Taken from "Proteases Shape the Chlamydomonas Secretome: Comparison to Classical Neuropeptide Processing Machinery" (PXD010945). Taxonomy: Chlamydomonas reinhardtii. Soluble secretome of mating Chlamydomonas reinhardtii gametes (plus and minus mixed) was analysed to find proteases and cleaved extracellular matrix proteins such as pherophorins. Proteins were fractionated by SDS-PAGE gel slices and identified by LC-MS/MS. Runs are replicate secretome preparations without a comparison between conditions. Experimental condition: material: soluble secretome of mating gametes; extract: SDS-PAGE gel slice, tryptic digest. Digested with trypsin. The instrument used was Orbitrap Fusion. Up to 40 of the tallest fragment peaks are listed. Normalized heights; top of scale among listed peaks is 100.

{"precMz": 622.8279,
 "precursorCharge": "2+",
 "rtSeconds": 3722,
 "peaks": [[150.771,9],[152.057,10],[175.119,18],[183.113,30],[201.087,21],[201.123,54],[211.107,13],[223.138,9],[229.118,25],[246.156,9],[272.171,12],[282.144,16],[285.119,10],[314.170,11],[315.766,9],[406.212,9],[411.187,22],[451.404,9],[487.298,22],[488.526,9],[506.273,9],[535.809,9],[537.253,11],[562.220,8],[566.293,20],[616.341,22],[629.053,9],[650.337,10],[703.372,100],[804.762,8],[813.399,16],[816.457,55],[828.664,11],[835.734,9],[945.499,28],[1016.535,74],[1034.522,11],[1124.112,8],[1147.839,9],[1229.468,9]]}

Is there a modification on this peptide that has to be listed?
No, none.

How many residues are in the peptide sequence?
Residue count: 11.

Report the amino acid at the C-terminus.
That is arginine (R).

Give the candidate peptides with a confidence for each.
1. EVAELSEQLAR (very strong, 99%)

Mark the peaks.
175.119	y1+
201.087	internal AE
201.123	a2+
211.107	b2-H2O+
229.118	b2+
246.156	y2+
282.144	b3-H2O+
314.170	internal AEL
411.187	b4-H2O+
487.298	y4+
616.341	y5+
703.372	y6+
816.457	y7+
945.499	y8+
1016.535	y9+